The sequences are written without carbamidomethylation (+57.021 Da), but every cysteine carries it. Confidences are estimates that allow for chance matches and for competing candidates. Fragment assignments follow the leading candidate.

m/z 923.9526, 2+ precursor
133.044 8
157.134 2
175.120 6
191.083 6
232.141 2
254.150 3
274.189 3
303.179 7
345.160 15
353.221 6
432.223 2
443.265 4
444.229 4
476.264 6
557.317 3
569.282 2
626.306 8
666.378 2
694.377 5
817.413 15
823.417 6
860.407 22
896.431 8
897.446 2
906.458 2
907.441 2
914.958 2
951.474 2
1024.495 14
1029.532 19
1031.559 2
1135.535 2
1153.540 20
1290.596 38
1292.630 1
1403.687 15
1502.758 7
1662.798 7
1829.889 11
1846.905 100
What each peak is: 133.044 (Imm-C(cam)) | 157.134 (a2) | 175.120 (y1) | 303.179 (y2) | 345.160 (b3) | 432.223 (y3) | 444.229 (b4) | 557.317 (b5) | 569.282 (y4) | 626.306 (y5) | 666.378 (a6) | 694.377 (b6) | 823.417 (b7) | 896.431 (y8) | 914.958 (precursor-H2O 2+) | 951.474 (b8) | 1024.495 (y9) | 1135.535 (y10-H2O) | 1153.540 (y10) | 1290.596 (y11) | 1403.687 (y12) | 1502.758 (y13) | 1662.798 (y14) | 1846.905 (precursor)
Hits:
#1 ALCVLHEQGNVGHEQR, probability 99%
Calculated monoisotopic mass: 1845.8904 Da | Precursor mass error: +0.1 ppm | Cleavages seen: 12 of 15 | Neutral mass: 1845.891 Da | Residues whose order the peaks leave open: A1-L2, G9-V11

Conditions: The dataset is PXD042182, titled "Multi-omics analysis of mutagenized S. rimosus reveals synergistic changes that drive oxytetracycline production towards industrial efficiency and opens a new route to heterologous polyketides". Sample origin: Streptomyces rimosus subsp. rimosus. The sample: material: cells. Proteins were cut into peptides with trypsin. MS instrument: Q Exactive HF. These are deconvoluted peaks, so an ion of higher charge, the precursor included, can appear at its 1+ m/z.